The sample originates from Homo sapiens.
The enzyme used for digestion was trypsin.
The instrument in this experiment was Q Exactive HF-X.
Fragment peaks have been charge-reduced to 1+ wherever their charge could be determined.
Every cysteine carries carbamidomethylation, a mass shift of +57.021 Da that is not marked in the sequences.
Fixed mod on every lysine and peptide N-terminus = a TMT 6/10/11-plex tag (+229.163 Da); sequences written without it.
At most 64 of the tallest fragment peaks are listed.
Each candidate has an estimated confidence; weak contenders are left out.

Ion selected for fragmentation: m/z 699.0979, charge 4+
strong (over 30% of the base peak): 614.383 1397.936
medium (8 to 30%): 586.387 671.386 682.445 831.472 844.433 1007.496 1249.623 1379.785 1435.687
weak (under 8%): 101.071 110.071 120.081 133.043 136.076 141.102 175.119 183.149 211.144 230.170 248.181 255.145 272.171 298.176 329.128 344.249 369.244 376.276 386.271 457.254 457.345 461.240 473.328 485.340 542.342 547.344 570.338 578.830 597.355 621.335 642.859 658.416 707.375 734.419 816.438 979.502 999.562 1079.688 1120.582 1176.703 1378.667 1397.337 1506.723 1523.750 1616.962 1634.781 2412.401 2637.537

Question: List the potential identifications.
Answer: GIFCHYLEEGAQCPAPLSYVPR
P(correct): 99%

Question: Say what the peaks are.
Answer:
mz,ion
175.119,y1 +R
272.171,y2 +P
621.335,y5 +SYV
734.419,y6 +L
831.472,y7 +P
999.562,y9 +PA
547.344,b3 +GIF
707.375,b4 +C
844.433,b5 +H
1007.496,b6 +Y
1120.582,b7 +L
1249.623,b8 +E
1378.667,b9 +E
1435.687,b10 +G
1506.723,b11 +A
1634.781,b12 +Q
255.145,y2-NH3
816.438,a5
979.502,a6
298.176,internal PLS
329.128,internal CPA
461.240,internal PLSY
101.071,immonium Q
110.071,immonium H
120.081,immonium F
133.043,immonium C(cam)
136.076,immonium Y
230.170,intact tag

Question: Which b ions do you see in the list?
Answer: b3, b4, b5, b6, b7, b8, b9, b10, b11 and b12.